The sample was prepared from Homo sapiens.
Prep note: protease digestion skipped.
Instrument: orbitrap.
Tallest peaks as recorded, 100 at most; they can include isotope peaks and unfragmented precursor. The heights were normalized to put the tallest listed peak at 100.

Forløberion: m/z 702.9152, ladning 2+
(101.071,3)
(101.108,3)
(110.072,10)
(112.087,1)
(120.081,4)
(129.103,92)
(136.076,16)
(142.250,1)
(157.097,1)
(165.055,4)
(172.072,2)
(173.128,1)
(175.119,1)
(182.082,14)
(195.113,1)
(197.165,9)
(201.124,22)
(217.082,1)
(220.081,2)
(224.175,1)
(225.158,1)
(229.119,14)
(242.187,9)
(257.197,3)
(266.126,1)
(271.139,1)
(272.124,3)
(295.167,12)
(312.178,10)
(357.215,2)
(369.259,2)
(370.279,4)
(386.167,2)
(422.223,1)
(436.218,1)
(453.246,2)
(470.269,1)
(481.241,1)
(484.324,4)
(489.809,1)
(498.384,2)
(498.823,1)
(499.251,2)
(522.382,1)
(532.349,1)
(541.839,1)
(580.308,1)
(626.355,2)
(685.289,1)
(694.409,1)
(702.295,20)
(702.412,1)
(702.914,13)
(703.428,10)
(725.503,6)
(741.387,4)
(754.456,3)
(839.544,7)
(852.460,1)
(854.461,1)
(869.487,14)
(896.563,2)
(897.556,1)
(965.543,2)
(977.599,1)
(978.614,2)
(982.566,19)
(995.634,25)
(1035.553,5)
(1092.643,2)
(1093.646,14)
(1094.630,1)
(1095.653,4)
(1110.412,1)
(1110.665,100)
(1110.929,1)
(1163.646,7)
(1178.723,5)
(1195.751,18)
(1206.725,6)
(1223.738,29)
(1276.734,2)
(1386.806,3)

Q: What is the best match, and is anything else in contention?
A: KIKKGGLNGVDIY
Conf.: high

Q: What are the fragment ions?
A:
- a1, 101.108
- internal GV-CO, 129.103
- imm(Y), 136.076
- internal GV, 157.097
- internal NG, 172.072
- y1, 182.082
- internal DI-CO, 201.124
- b2-H2O, 224.175
- b2-NH3, 225.158
- internal DI, 229.119
- b2, 242.187
- internal KK, 257.197
- internal NGV, 271.139
- internal GVD, 272.124
- y2, 295.167
- b3, 370.279
- internal NGVD, 386.167
- b10-NH3++, 489.809
- b4, 498.384
- precursor-NH3++, 694.409
- precursor++, 702.914
- b7, 725.503
- b8, 839.544
- b9, 896.563
- b10-NH3, 978.614
- b10, 995.634
- y10, 1035.553
- b11-H2O, 1092.643
- b11-NH3, 1093.646
- b11, 1110.665
- y11, 1163.646
- a12, 1195.751
- b12-NH3, 1206.725
- b12, 1223.738
- y12, 1276.734

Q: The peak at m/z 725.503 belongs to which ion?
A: The ion b7 accounts for m/z 725.503: the first 7 residues (KIKKGGL), charge 1+.

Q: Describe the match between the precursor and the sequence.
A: With a calculated m/z of 702.9141, the error comes to +1.6 ppm.

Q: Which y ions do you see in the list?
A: y1, y2, y10, y11 and y12.

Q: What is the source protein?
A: Low-density lipoprotein receptor (LDLR, P01130), residues 541 to 553.